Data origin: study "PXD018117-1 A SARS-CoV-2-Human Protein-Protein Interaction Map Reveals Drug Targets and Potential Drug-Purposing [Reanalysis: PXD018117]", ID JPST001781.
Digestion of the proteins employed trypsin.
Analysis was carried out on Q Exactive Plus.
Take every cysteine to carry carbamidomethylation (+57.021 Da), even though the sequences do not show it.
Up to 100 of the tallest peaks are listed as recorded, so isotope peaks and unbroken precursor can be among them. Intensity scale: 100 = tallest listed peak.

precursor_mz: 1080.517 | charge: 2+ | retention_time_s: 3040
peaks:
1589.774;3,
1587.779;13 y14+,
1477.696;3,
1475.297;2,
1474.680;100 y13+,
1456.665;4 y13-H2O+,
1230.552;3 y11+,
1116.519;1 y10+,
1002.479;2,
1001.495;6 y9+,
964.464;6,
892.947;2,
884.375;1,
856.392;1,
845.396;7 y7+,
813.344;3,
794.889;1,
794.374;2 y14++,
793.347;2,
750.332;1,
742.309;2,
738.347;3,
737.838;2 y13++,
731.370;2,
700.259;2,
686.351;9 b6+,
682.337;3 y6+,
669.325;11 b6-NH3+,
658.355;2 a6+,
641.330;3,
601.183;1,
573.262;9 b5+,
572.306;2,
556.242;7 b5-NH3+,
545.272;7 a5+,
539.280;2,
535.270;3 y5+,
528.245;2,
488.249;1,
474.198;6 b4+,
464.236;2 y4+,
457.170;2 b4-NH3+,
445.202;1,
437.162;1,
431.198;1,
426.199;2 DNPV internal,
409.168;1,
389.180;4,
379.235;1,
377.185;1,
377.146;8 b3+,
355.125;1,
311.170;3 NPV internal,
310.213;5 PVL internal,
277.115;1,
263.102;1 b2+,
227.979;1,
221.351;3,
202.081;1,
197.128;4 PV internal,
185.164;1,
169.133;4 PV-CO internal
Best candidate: FDNPVLPFNDGVYFASTEK
Match confidence: very strong
Close rivals: nothing close
Modifications: none | Molecular formula: C101H142N22O31 | Monoisotopic mass: 2159.0211 Da | Backbone bonds with an ion: 12 of 18 | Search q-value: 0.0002 | Observed mass: 2159.019 Da